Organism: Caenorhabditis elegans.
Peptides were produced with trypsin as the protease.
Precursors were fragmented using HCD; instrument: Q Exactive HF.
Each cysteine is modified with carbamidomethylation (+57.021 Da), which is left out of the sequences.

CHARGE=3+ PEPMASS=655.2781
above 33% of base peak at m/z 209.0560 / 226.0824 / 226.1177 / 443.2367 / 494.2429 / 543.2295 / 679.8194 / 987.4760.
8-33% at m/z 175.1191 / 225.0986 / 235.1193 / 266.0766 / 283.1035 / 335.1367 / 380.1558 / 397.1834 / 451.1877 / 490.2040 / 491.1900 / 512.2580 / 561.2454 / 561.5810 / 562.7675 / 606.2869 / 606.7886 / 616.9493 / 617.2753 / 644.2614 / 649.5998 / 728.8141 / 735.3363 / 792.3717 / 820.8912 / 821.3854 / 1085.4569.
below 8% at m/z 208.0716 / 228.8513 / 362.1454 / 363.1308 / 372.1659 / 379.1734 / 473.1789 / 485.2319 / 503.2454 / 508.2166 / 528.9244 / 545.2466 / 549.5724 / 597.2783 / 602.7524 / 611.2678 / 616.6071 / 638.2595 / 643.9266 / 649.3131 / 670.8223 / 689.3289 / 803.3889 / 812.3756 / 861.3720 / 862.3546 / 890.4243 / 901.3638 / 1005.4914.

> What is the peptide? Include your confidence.
[-17.0265]-QNGPQFSHPSGPHS[+79.9663]PGNR
Estimated confidence: 99%
Also possible: -

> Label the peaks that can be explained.
- y1, 175.1191
- b2-H2O, 208.0716
- b2-NH3, 209.0560
- int SH, 225.0986
- b2, 226.0824
- int PQ, 226.1177
- int HP, 235.1193
- b3-NH3, 266.0766
- b3, 283.1035
- b4-H2O, 362.1454
- b4-NH3, 363.1308
- int FSH, 372.1659
- int HPSG, 379.1734
- b4, 380.1558
- int NGPQ, 397.1834
- y4, 443.2367
- y8++, 451.1877
- b5-H2O, 490.2040
- b5-NH3, 491.1900
- y10-H3PO4++, 494.2429
- b5, 508.2166
- y5-H3PO4, 512.2580
- y10++, 543.2295
- y15+++, 561.2454
- y15+++ iso1, 561.5810
- y11-H3PO4++, 562.7675
- int PQFSH, 597.2783
- y11-H2O++, 602.7524
- y12-H3PO4++, 606.2869
- y12-H3PO4++ iso1, 606.7886
- b6-NH3, 638.2595
- y6-H3PO4, 649.3131
- parent-NH3+++, 649.5998
- y13-H3PO4++, 679.8194
- y13++, 728.8141
- y15-H3PO4++, 792.3717
- y8-H3PO4, 803.3889
- y16-H3PO4++, 820.8912
- b8-H2O, 861.3720
- b8-NH3, 862.3546
- y9-H3PO4, 890.4243
- y8, 901.3638
- y10-H3PO4, 987.4760
- y10, 1085.4569